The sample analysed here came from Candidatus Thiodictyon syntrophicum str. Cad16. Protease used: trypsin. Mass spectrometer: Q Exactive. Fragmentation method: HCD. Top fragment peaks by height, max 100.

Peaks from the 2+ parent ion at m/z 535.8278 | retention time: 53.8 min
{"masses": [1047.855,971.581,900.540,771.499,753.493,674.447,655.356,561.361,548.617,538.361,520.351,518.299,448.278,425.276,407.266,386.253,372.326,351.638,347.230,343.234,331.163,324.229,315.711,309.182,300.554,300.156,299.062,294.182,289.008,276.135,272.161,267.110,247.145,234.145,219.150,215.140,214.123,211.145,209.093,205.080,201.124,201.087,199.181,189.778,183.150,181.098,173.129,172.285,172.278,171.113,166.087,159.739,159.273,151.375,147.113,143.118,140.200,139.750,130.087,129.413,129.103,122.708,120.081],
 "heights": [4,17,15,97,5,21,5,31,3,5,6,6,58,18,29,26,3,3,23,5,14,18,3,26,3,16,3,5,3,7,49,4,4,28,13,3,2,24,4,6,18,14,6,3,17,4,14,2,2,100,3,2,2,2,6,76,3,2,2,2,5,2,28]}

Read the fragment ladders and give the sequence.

A neutral mass of 1069.641 Da follows from the precursor at m/z 535.8278 with charge 2+.

With water plus a proton (19.018) as the starting point, the y ladder from the C-terminus reads:
y1 147.113: +128.095 = K
y2 234.145: +87.032 = S
y3 347.230: +113.085 = L/I
y4 448.278: +101.048 = T
y5 561.361: +113.083 = L/I
y6 674.447: +113.086 = L/I
y7 771.499: +97.052 = P
y8 900.540: +129.041 = E
y9 971.581: +71.041 = A
Mass difference, last y ion to MH+: 99.07 = V

b series from the N-terminal end, starting value H+ (1.007):
b2 171.113: +170.106 = possibly A + V, or G + L/I
b3 300.156: +129.043 = E

The matching peptide is VAEPLITLSK; 1069.638 Da is its calculated mass. The steps do not tell L from I, so the letters chosen there are not shown by the ladders.

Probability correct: 99%
Interpreted peaks: y1-H2O at 129.103, y1-NH3 at 130.087, a2 at 143.118, y1 at 147.113, b2 at 171.113, internal-LS-CO at 173.129, internal-PL-CO at 183.150, internal-AE at 201.087, internal-LS at 201.124, internal-PL at 211.145, internal-IT at 215.140, y2 at 234.145, a3 at 272.161, b3 at 300.156, internal-PLI at 324.229, y3 at 347.230, y7^2 at 386.253, internal-PLIT at 425.276, y4 at 448.278, internal-PLITL at 538.361, y5 at 561.361, y6 at 674.447, y7-H2O at 753.493, y7 at 771.499, y8 at 900.540, y9 at 971.581